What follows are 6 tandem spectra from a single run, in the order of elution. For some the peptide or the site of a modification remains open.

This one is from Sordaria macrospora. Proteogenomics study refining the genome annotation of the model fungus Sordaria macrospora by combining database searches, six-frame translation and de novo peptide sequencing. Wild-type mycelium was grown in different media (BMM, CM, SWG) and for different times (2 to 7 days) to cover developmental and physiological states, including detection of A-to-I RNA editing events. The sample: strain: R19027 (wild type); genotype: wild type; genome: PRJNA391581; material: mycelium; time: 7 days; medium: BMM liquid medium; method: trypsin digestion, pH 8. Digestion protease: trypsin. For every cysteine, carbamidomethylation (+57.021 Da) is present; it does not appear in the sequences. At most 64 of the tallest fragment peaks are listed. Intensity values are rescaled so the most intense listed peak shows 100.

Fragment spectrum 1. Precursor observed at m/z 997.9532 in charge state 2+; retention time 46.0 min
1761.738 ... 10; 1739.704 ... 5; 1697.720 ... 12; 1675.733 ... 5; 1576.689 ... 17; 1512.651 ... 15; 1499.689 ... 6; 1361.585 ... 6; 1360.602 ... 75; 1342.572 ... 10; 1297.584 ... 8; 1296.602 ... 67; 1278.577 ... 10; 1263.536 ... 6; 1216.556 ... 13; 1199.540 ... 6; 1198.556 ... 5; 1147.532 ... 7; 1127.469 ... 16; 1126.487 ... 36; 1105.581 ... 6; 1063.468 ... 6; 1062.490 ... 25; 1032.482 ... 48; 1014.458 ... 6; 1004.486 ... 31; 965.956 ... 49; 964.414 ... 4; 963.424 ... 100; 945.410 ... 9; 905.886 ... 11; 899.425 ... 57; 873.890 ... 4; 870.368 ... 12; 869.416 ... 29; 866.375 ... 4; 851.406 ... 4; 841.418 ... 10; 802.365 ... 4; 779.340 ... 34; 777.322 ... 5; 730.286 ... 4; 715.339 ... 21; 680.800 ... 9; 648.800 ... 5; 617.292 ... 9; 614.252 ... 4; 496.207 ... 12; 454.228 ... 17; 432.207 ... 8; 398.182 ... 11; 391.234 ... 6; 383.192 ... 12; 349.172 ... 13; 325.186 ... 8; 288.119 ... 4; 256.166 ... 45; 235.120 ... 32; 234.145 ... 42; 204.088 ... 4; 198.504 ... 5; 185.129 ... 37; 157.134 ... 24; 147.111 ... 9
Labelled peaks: 147.11 = y1, 234.15 = y2, 349.17 = y3, 496.21 = y4, 779.34 = y6, 866.38 = y7, 963.42 = y8, 1126.49 = y9, 1263.54 = y10, 1360.60 = y11, 680.80 = y11(2+), 1576.69 = y13, 1739.70 = y14, 870.37 = y14(2+), 905.89 = y15(2+), 185.13 = b2, 256.17 = b3, 869.42 = b8, 1032.48 = b9, 1216.56 = b11, 1499.69 = b13, 1761.74 = b15, 432.21 = y4-CH4SO, 715.34 = y6-CH4SO, 899.43 = y8-CH4SO, 945.41 = y8-H2O, 1062.49 = y9-CH4SO, 1199.54 = y10-CH4SO, 1296.60 = y11-CH4SO, 1342.57 = y11-H2O, 648.80 = y11-CH4SO(2+), 1675.73 = y14-CH4SO, 873.89 = y15-CH4SO(2+), 617.29 = b6-H2O, 851.41 = b8-H2O, 1014.46 = b9-H2O, 1198.56 = b11-H2O, 157.13 = a2, 841.42 = a8, 1004.49 = a9, 965.96 = precursor-CH4SO(2+), 235.12 = internal PH, 398.18 = internal PHY, 730.29 = internal PSPWM(+15.99)D
Putative IDs: {"ALAYSEPHYPSPWM(+15.99)DSK": 0.99}
Precursor error: +1.9 ppm; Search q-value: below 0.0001; Protein: Beta-glucosidase cel3A (SMACR_04515, A0A8S8ZR20); Position in protein: 34-50; Measured neutral mass: 1993.892 Da

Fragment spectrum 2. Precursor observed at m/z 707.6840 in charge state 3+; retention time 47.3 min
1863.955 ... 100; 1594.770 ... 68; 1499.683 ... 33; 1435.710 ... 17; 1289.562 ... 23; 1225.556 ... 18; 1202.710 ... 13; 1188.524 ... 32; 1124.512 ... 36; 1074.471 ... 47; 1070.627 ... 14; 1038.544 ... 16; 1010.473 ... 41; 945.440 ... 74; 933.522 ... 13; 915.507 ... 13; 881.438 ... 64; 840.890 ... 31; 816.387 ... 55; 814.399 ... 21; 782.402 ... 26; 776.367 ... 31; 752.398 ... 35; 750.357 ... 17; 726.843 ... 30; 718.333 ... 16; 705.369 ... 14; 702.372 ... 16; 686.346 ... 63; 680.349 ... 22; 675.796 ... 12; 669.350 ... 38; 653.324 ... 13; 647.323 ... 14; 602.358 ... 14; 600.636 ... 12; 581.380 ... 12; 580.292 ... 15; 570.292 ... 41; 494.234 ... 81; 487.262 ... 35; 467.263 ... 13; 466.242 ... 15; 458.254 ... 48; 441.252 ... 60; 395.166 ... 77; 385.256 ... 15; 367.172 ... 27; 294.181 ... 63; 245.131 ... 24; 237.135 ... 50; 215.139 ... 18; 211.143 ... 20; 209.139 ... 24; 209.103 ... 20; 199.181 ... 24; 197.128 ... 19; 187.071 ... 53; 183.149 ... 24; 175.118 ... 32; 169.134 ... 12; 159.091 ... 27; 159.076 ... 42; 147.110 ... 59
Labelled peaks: 147.11 = y1, 294.18 = y2, 441.25 = y3, 570.29 = y4, 669.35 = y5, 816.39 = y6, 945.44 = y7, 1074.47 = y8, 1188.52 = y9, 1289.56 = y10, 1499.68 = y12, 750.36 = y12(2+), 814.40 = y13(2+), 1863.96 = y15, 187.07 = b2, 395.17 = b4, 494.23 = b5, 933.52 = b9, 467.26 = b9(2+), 653.32 = b12(2+), 726.84 = b13(2+), 776.37 = b14(2+), 840.89 = b15(2+), 752.40 = y6-CH4SO, 881.44 = y7-CH4SO, 1435.71 = y12-CH4SO, 782.40 = y13-CH4SO(2+), 915.51 = b9-H2O, 458.25 = b9-H2O(2+), 580.29 = b11-NH3(2+), 718.33 = b13-NH3(2+), 159.08 = a2, 367.17 = a4, 466.24 = a5, 686.35 = precursor-CH4SO(3+), 183.15 = internal PL-CO, 197.13 = internal LT-H2O, 209.10 = internal AH, 209.14 = internal HV-CO, 211.14 = internal PL, 215.14 = internal LT, 237.14 = internal HV
Putative IDs: {"DAAHVKPLTNEEM(+15.99)VEFFK": 0.99}
Precursor error: +2.5 ppm; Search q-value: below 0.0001; Protein: Uncharacterized protein (SMACR_12071, A0A8S8ZY69); Position in protein: 1111-1128; Measured neutral mass: 2120.030 Da

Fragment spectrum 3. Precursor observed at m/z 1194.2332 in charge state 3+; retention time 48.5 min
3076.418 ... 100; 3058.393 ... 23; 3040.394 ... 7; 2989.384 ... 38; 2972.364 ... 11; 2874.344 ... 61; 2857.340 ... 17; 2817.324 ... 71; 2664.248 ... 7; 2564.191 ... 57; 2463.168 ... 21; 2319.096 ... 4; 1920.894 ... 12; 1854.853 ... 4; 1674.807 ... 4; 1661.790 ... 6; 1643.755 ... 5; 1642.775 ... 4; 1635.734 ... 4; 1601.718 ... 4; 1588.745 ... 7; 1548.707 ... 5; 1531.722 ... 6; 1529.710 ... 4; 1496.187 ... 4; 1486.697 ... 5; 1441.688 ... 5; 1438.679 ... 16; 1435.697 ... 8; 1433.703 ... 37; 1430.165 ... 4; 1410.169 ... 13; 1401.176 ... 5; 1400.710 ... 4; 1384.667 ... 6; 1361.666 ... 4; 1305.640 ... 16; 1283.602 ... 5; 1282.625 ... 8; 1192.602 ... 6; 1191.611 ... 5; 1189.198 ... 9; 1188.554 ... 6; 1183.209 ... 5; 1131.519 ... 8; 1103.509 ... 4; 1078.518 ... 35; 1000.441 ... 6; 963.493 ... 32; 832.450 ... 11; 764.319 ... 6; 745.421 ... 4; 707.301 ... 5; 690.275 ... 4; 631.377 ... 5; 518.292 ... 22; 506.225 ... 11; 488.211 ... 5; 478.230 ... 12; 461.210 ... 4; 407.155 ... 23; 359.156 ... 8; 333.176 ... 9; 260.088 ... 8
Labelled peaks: 333.18 = y3, 518.29 = y5, 631.38 = y6, 745.42 = y7, 832.45 = y8, 963.49 = y9, 1078.52 = y10, 1191.61 = y11, 1305.64 = y12, 1433.70 = y14, 1548.71 = y15, 1635.73 = y16, 1920.89 = y19, 1103.51 = y21(2+), 2319.10 = y22, 1188.55 = y23(2+), 2463.17 = y24, 2564.19 = y25, 1282.63 = y25(2+), 2817.32 = y28, 2874.34 = y29, 407.16 = b4, 506.23 = b5, 707.30 = b7, 764.32 = b8, 1531.72 = b16, 2857.34 = y29-NH3, 3058.39 = y31-NH3, 1529.71 = y31-NH3(2+), 488.21 = b5-H2O, 690.28 = b7-NH3, 1000.44 = b11-NH3, 1642.78 = b17-H2O, 1643.76 = b17-NH3, 478.23 = a5, 260.09 = internal SGD, 359.16 = internal SGDV
Putative IDs: {"FSGDVSNGPGVTSGLREPTSSDGANIDMSNIGKGEK": 0.99}
Precursor error: +0.8 ppm; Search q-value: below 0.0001; Protein: Uncharacterized protein (SMACR_07838, A0A8S8ZTI9); Position in protein: 109-144; Measured neutral mass: 3579.678 Da

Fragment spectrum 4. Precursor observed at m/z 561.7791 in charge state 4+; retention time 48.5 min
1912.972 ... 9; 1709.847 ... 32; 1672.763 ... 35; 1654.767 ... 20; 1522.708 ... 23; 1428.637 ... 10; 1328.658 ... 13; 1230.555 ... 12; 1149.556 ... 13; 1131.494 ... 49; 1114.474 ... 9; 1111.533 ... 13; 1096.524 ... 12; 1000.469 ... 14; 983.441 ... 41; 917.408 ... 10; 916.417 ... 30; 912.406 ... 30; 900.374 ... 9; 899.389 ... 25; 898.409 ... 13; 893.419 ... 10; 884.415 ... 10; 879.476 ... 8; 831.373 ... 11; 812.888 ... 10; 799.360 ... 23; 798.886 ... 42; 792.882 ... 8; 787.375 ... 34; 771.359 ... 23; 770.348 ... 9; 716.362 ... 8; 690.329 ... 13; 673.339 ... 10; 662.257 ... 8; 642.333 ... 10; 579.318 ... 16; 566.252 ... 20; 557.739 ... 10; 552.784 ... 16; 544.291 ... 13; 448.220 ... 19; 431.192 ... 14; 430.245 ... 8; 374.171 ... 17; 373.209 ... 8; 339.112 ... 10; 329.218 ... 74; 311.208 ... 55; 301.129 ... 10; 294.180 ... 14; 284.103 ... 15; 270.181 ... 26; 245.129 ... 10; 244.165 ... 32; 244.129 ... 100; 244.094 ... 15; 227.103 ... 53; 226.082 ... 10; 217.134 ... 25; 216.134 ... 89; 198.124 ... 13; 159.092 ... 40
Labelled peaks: 244.13 = y2, 216.13 = b2, 329.22 = b3, 227.10 = y2-NH3, 916.42 = y8-NH3, 1654.77 = y14-NH3, 198.12 = b2-H2O, 311.21 = b3-H2O, 374.17 = internal PFE, 431.19 = internal PFEG, 662.26 = internal PFCQE
Putative IDs: {"SKLPFCQEHLAKPFEGMPQ": 0.60}
Measured neutral mass: 2243.087 Da
Probable co-eluting peptide: WNEETKEVDVVENENWPK (4+), giving 244.17 = y2, 301.13 = b2, 430.25 = y3, 544.29 = y4, 787.38 = y6, 1131.49 = b9

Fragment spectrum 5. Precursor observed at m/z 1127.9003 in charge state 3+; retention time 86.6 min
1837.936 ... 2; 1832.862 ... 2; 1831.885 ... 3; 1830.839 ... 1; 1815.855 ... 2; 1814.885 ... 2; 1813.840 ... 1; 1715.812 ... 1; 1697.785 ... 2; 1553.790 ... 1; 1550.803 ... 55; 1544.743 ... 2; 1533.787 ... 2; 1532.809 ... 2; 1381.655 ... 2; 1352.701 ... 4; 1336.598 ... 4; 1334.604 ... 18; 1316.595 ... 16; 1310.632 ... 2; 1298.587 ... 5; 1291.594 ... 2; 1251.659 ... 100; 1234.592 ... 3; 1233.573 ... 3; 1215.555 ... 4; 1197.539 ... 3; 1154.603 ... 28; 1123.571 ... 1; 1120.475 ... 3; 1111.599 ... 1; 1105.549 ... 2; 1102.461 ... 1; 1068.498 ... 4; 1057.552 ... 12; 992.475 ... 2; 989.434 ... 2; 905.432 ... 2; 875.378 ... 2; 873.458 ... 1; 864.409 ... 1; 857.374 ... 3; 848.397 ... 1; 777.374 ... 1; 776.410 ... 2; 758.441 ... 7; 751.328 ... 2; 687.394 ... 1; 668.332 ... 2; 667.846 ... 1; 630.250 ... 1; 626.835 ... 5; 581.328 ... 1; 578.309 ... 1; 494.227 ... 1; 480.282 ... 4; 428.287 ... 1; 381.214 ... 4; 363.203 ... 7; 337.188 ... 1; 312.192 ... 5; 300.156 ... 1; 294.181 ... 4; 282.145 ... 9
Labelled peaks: 687.39 = y6, 758.44 = y7, 873.46 = y8, 1057.55 = y10, 1154.60 = y11, 1251.66 = y12, 1352.70 = y13, 1550.80 = y15, 1837.94 = y18, 875.38 = b12, 989.43 = b14, 1120.48 = b15, 1233.57 = b16, 1334.60 = b17, 1544.74 = b19, 1831.89 = b22, 667.85 = y13-H2O(2+), 668.33 = y13-NH3(2+), 1532.81 = y15-H2O, 1533.79 = y15-NH3, 630.25 = b9-H2O, 857.37 = b12-H2O, 1102.46 = b15-H2O, 1215.56 = b16-H2O, 1316.60 = b17-H2O, 1813.84 = b22-H2O, 282.15 = internal PPS, 294.18 = internal LTP-H2O, 300.16 = internal PTT, 312.19 = internal LTP, 494.23 = internal PPPSD
Putative IDs: {"GGSSGSGSAGGLGGMLTPLTSVPTTPPPSDAGELQLK": 0.90}
Precursor error: +0.6 ppm; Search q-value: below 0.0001; Protein: CASTOR ACT domain-containing protein (SMACR_06586, A0A8S9A018); Position in protein: 209-245; Measured neutral mass: 3380.679 Da

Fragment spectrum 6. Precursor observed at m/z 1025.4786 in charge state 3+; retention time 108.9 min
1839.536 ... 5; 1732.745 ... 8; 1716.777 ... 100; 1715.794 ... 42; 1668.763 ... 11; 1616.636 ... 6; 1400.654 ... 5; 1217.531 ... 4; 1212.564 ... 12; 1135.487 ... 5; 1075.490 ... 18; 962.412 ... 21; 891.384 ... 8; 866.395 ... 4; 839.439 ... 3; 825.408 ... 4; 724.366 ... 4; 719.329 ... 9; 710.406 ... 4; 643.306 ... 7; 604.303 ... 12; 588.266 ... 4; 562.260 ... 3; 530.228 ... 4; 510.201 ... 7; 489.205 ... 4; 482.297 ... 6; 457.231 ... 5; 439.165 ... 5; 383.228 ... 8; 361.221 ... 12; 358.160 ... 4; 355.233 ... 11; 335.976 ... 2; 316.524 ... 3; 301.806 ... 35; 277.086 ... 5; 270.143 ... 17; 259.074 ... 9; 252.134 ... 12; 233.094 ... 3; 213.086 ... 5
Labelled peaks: 361.22 = y3, 604.30 = y5, 719.33 = y6, 891.38 = y8, 962.41 = y9, 1075.49 = y10, 1212.56 = y11, 1715.79 = y15, 530.23 = b5, 643.31 = b6, 724.37 = b7-H2O, 1716.78 = b15-H2O, 233.09 = a2, 252.13 = internal PTA-H2O, 259.07 = internal EM(+15.99)-H2O, 270.14 = internal PTA, 277.09 = internal EM(+15.99), 358.16 = internal VEE, 383.23 = internal PTAI, 457.23 = internal VVEE, 482.30 = internal PTAIV
Putative IDs: {"EMPTAIVVEEM(+15.99)IPMFQHLAGDDQDSVR": 0.65, "EMPTAIVVEEMIPM(+15.99)FQHLAGDDQDSVR": 0.20, "EM(+15.99)PTAIVVEEMIPMFQHLAGDDQDSVR": 0.05}
Protein: Protein phosphatase PP2A regulatory subunit A (SMACR_01919, A0A8S8ZHQ9); Position in protein: 196-222; Measured neutral mass: 3073.414 Da